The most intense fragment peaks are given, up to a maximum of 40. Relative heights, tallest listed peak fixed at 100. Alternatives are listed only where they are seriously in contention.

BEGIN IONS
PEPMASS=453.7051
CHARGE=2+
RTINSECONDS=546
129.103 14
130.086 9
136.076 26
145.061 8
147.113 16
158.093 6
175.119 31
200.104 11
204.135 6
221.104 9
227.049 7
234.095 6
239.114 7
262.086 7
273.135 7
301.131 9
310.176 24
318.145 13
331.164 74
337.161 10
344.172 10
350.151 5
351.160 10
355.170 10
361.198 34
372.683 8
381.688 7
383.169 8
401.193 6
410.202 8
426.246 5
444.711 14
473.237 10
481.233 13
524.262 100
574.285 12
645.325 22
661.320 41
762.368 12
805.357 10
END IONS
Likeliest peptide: TC(cam)ATYYK
Chance of being right: 99%
Mods: carbamidomethylation on C2 | Calculated mass: 905.3953 Da | Error: +0.4 ppm | Bond coverage: 6 of 6 | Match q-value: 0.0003 | From protein: Complement factor H (CFH, P08603) | Protein positions: 1017-1023 | Taxon: Homo sapiens | Precursor neutral mass: 905.396 Da | Order not fixed by the main ion series: none
Identified fragments: 129.103 y1-H2O, 130.086 y1-NH3, 136.076 Y immonium, 147.113 y1, 262.086 b2, 310.176 y2, 473.237 y3, 574.285 y4, 645.325 y5, 805.357 y6

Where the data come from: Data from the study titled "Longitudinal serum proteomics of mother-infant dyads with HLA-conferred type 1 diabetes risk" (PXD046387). This one is from Homo sapiens. Serum proteomes were profiled longitudinally in mother-infant dyads with HLA-conferred type 1 diabetes susceptibility, where infants were weaned to extensively hydrolyzed or regular infant formula. Maternal samples were taken in pregnancy, at delivery and postpartum, and infant samples from cord blood onward, to study feeding effects, dyad correlations and perinatal and age-related changes. Recorded for this sample: material: serum; clinical group: HLA-conferred type 1 diabetes risk; time: time of delivery. Digest: trypsin. MS2 spectra: HCD, acquired on Q Exactive HF.